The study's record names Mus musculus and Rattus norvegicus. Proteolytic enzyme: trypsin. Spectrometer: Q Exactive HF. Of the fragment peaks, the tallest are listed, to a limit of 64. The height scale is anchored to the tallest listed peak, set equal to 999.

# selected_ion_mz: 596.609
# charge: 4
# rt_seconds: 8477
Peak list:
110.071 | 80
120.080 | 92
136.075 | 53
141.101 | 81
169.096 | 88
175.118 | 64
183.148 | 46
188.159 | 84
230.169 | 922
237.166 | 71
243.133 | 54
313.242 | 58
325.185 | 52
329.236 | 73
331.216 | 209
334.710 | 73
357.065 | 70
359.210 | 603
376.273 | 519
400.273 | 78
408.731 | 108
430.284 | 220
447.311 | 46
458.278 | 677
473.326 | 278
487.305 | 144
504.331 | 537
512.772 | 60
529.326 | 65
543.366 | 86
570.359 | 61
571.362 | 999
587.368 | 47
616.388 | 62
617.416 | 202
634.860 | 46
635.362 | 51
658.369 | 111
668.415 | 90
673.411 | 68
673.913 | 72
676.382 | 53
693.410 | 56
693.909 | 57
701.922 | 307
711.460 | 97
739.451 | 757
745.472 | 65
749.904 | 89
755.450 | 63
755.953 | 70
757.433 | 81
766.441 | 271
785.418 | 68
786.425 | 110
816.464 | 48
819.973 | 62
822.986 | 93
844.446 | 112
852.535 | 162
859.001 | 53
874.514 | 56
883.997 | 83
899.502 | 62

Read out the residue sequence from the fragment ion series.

The precursor ion at m/z 596.609 carries charge 4+, so its neutral mass is 2382.407 Da.

y ladder as read from the C-terminus, with water plus a proton (19.018) as the base:
y1 376.273: +357.255 = K(+229.16)
y2 504.331: +128.058 = Q
y3 617.416: +113.085 = L/I
y4 745.472: +128.056 = Q
y5 874.514: +129.042 = E
From the final y ion to the whole peptide (MH+): 1508.90 = residues not identified by this step

Start at 1.007 (a proton) and follow the b series from the N-terminus:
b1 359.210: +358.203 = E with the terminal +229.16
b2 458.278: +99.068 = V
b3 571.362: +113.084 = L/I
b4 668.415: +97.053 = P
b5 739.451: +71.036 = A
b6 852.535: +113.084 = L/I

The complement of y 874.514 lies 657.37 from b 852.535: residues not identified by this step

Partial sequence: (tmt)-EVLPAL[657.37]EQLQK(tmt). L = Leu or Ile.

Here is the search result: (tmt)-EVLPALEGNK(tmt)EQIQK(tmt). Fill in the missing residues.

Gap 657.37 -> EGNK(tmt) (657.365)
Whole peptide: calculated 2382.409 Da, measured 2382.407.

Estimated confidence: confident, 99%
Annotated peaks:
m/z 376.273: y1 +K(tmt)
m/z 504.331: y2 +Q
m/z 617.416: y3 +I
m/z 745.472: y4 +Q
m/z 874.514: y5 +E
m/z 616.388: y6++ +K(tmt)
m/z 673.411: y7++ +N
m/z 701.922: y8++ +G
m/z 766.441: y9++ +E
m/z 822.986: y10++ +L
m/z 359.210: b1 +(tmt)-E
m/z 458.278: b2 +V
m/z 571.362: b3 +L
m/z 668.415: b4 +P
m/z 739.451: b5 +A
m/z 852.535: b6 +L
m/z 755.450: b10++
m/z 819.973: b11++ +E
m/z 883.997: b12++ +Q
m/z 487.305: y2-NH3
m/z 693.410: y8-NH3++
m/z 757.433: y9-H2O++
m/z 331.216: a1
m/z 430.284: a2
m/z 543.366: a3
m/z 711.460: a5
m/z 141.101: internal PA-CO
m/z 169.096: internal PA
m/z 243.133: internal LE
m/z 529.326: internal GNK(tmt)
m/z 658.369: internal EGNK(tmt)
m/z 230.169: cleaved tag
m/z 673.913: y7++ isotope
m/z 693.909: y8-NH3++ isotope
m/z 755.953: b10++ isotope